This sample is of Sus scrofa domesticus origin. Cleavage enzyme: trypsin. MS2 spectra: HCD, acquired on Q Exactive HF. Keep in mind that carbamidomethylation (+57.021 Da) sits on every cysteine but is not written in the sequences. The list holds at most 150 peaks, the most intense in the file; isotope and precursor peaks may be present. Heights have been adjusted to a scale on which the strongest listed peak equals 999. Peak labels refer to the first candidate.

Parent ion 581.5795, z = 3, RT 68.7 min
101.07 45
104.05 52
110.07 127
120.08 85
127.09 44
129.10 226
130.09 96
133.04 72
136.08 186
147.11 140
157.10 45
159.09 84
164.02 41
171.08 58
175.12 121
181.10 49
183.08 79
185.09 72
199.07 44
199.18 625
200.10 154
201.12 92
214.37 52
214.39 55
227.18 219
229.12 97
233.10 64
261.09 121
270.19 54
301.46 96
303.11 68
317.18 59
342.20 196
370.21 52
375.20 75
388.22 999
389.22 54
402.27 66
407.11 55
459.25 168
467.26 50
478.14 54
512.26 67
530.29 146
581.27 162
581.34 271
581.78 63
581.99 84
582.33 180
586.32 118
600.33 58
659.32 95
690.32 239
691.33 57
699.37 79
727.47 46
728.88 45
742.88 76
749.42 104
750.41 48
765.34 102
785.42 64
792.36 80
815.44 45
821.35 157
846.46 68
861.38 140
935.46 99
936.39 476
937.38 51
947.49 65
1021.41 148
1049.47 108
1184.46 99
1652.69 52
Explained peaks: 175.12 (y1), 375.20 (y3), 512.26 (y4), 659.32 (y5), 861.38 (y7), 1021.41 (y8), 1184.46 (y9), 200.10 (b2), 183.08 (b2-NH3), 101.07 (immonium Q), 104.05 (immonium M), 110.07 (immonium H), 120.08 (immonium F), 133.04 (immonium C(cam)), 136.08 (immonium Y)
Leading candidate: AQMEVYCSDFHAER
Certainty: confident
PTMs: only the fixed ones
Chemical formula: C73H107N21O25S2
Calculated monoisotopic mass: 1741.7188 Da
Mass error: -1.2 ppm
Matched intensity: 17%
Observed mass: 1741.717 Da
Order not shown by the fragments: A1-Q2, M3-V5, S8-D9, A12-E13
Probably co-isolated: ILDMCAAPGSK [z=2] - 147.11 (y1), 227.18 (b2), 342.20 (b3), 388.22 (y4), 459.25 (y5), 530.29 (y6), 936.39 (y9), 1049.47 (y10)